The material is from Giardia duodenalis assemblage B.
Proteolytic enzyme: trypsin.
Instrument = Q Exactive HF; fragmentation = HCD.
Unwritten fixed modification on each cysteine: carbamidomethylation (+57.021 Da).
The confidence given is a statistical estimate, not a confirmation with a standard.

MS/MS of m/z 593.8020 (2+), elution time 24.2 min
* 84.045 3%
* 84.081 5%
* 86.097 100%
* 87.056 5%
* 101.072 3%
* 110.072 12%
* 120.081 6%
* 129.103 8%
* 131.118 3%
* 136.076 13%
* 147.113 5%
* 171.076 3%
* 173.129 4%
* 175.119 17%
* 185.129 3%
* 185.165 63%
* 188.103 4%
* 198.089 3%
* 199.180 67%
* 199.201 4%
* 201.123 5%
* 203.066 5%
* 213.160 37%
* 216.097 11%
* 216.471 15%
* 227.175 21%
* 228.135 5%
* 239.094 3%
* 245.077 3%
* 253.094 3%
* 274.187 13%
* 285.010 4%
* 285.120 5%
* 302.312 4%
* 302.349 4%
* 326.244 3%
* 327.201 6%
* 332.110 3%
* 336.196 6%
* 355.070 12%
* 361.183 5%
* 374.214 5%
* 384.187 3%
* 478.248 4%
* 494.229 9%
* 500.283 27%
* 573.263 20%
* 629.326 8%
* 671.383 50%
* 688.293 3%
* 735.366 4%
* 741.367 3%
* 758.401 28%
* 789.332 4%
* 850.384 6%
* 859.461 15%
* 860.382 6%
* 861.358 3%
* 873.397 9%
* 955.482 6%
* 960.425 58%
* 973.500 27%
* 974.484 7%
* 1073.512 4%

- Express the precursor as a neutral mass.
  1185.589 Da, obtained as 2 × (m/z − 1.00728).

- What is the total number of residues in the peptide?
  Number of residues: 10.

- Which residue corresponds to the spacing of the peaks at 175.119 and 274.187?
  The separation is 99.068, consistent with valine (V) at residue mass 99.068.

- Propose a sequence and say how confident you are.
  LLSDEEPEVR (99%)

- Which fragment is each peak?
  84.045 E-H2O immonium, 86.097 L/I immonium, 175.119 y1, 199.180 a2, 227.175 b2, 274.187 y2, 332.110 int(SDE), 500.283 y4, 629.326 y5, 873.397 y7, 960.425 y8, 1073.512 y9
Looks chimeric with: VLNTSPSLAGAR (2+, m/z 593.33): 213.160 b2, 327.201 b3, 374.214 y4, 671.383 y7, 859.461 y9